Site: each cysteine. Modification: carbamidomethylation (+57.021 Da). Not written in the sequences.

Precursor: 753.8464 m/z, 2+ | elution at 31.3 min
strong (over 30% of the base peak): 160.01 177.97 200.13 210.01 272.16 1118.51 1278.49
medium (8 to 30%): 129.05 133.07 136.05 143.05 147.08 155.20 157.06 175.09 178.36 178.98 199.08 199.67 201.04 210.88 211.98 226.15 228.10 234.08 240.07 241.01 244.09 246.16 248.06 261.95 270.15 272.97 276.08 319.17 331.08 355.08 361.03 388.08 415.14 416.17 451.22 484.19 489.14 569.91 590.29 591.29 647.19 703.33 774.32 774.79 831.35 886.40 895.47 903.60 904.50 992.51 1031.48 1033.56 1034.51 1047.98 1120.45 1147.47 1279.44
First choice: SCIITDSQTNDPR
Certainty: toss-up
Annotated peaks: y1-18 157.06, y1 175.09, b2 248.06, y2 272.16, b3 361.03, y4-17 484.19, y9 1033.56, y9 13C 1034.51, b10 1120.45

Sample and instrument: The digesting enzyme was trypsin. Fragmentation mode: HCD. Expect fragment mass errors of up to 0.5 m/z.